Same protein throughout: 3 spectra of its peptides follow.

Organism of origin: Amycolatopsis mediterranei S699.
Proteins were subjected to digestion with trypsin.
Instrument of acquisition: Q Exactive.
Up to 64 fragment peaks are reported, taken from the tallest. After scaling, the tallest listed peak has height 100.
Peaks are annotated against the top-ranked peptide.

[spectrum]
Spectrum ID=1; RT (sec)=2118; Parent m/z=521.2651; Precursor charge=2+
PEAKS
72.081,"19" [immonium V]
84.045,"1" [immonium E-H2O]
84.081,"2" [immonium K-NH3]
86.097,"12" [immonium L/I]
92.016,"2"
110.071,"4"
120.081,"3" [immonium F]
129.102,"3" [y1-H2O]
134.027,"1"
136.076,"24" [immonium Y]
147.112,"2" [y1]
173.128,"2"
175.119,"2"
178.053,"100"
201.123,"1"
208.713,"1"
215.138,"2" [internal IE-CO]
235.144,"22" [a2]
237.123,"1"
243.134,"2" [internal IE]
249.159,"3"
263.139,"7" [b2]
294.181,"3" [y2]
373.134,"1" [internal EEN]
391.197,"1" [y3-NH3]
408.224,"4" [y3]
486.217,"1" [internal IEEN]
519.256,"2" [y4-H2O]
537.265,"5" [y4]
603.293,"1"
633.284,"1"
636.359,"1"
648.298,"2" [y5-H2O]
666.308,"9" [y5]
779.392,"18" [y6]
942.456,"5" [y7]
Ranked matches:
1) VYIEENFK [0.99]

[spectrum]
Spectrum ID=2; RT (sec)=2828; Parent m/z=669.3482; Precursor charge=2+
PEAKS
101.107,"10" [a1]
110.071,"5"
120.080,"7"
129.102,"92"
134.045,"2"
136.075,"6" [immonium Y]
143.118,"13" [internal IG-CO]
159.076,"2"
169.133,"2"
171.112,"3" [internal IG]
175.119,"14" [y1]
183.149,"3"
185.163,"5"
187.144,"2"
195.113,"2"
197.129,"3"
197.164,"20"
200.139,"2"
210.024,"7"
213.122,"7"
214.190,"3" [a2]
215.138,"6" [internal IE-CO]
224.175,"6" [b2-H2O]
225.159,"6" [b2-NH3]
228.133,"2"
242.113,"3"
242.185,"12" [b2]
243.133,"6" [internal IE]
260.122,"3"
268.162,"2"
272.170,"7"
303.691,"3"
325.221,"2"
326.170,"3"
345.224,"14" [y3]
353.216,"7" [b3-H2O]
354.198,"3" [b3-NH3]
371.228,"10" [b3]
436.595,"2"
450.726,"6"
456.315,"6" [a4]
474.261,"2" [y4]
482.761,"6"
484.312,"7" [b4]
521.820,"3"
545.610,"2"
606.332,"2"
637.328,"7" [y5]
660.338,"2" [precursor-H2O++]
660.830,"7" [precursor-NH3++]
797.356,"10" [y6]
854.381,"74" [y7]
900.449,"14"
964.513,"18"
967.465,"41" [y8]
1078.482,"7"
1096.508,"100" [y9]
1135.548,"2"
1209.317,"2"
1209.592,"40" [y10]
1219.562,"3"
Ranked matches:
1) KIEIGC(cam)YEGLR [0.99]

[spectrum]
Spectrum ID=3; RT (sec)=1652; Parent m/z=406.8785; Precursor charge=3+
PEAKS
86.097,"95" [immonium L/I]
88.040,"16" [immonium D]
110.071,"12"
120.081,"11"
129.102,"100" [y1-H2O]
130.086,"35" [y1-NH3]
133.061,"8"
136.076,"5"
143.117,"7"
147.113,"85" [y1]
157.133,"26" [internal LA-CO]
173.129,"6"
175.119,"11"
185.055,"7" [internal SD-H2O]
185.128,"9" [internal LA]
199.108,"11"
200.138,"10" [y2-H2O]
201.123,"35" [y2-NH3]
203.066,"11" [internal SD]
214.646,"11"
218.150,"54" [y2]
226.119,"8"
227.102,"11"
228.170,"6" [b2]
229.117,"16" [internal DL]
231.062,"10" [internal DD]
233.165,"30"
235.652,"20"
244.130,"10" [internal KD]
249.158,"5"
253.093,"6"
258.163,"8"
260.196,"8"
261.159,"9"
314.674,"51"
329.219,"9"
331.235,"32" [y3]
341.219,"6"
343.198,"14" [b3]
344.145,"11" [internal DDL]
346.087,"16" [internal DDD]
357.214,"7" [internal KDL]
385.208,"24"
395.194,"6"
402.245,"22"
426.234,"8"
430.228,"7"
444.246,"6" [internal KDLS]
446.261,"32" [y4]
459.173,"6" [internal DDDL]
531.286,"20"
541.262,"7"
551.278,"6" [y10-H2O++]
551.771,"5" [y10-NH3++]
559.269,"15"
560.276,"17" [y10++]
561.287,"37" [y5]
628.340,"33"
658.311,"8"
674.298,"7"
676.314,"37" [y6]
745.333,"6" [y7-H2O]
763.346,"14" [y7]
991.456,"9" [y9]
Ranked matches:
1) VKDLSDDDLAK [0.99]

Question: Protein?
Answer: Small ribosomal subunit protein uS13 (rpsM, A0A9R0NRE2).

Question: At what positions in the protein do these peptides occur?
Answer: VKDLSDDDLAK (31-41), VYIEENFK (44-51), KIEIGCYEGLR (67-77).

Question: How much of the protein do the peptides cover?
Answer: 30/112 residues (27%).